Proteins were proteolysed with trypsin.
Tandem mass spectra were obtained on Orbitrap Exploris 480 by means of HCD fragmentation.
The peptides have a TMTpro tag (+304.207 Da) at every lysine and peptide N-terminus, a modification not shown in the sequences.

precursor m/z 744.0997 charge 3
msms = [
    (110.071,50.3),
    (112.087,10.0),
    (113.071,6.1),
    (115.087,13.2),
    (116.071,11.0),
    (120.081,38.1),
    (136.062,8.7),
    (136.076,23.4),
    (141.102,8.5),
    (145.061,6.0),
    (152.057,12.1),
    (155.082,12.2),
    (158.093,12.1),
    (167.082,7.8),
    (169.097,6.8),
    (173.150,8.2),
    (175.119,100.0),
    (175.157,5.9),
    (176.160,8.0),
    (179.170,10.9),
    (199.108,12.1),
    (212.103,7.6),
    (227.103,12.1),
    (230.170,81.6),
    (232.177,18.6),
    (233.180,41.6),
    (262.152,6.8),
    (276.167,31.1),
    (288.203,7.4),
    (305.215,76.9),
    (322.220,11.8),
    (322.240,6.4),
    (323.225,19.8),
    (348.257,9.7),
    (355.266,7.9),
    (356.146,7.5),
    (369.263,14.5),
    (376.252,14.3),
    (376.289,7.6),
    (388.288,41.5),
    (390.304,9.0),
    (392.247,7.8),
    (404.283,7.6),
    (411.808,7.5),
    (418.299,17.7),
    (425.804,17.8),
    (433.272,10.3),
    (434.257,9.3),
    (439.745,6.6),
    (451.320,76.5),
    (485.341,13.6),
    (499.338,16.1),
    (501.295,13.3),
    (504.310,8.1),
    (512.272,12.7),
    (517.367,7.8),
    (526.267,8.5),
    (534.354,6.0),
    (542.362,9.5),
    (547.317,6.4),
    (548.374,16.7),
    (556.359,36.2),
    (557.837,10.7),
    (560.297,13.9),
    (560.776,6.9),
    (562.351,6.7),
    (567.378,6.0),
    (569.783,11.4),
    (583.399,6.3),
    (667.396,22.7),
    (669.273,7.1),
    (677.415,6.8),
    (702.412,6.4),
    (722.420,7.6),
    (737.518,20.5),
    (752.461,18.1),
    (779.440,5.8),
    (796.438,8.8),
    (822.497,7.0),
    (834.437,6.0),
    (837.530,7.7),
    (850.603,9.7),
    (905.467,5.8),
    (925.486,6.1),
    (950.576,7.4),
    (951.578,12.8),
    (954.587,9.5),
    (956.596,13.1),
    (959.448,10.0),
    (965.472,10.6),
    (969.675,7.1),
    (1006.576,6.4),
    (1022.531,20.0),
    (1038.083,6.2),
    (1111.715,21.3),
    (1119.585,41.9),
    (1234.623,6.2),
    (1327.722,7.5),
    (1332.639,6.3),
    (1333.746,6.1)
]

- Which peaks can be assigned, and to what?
  451.320 y1
667.396 y3
796.438 y4
925.486 y5
1022.531 y6
1119.585 y7
560.297 y7++
737.518 b1
369.263 b1++
850.603 b2
425.804 b2++
499.338 b3++
1111.715 b4
556.359 b4++
562.351 y2-H2O
969.675 a3
356.146 int. PEE
669.273 int. PPEESE
120.081 Imm-F
305.215 tag ion

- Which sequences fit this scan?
  KLFNPPEESEK
Confidence in the match: firm, 99%
Close rivals: -